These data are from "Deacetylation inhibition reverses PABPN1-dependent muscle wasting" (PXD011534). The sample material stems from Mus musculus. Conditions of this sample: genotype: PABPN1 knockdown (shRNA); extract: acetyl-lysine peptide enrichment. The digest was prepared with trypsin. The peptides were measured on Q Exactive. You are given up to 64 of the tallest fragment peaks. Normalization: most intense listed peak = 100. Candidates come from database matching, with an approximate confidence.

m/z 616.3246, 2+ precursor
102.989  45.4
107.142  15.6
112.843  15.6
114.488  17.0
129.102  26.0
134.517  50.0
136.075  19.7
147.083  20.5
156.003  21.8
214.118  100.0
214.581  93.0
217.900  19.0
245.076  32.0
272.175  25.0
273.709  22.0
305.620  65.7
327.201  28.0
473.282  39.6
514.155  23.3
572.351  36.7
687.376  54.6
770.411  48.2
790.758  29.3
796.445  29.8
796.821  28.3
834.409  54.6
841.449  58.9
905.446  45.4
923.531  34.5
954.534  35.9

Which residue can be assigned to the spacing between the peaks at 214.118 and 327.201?
Here the gap is 113.083, a match for leucine or isoleucine (L/I) with its residue mass of 113.084.

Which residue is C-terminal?
R = arginine.

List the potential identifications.
VNLAM[Oxidation]DVGK[Acetyl]AR
Estimated confidence: firm, 99%

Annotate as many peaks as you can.
214.118 b2
327.201 b3
473.282 y4
572.351 y5
687.376 y6
770.411 y7-CH4SO
834.409 y7
841.449 y8-CH4SO
905.446 y8
954.534 y9-CH4SO

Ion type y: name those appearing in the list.
y4, y5, y6, y7 and y8.

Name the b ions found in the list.
b2 and b3.

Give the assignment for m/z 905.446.
The peak at m/z 905.446 is the ion y8, which here means the last 8 residues (AMDVGKAR), charge 1+.

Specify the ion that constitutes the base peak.
Assignment for m/z 214.118: b2, i.e. the first 2 residues (VN), charge 1+.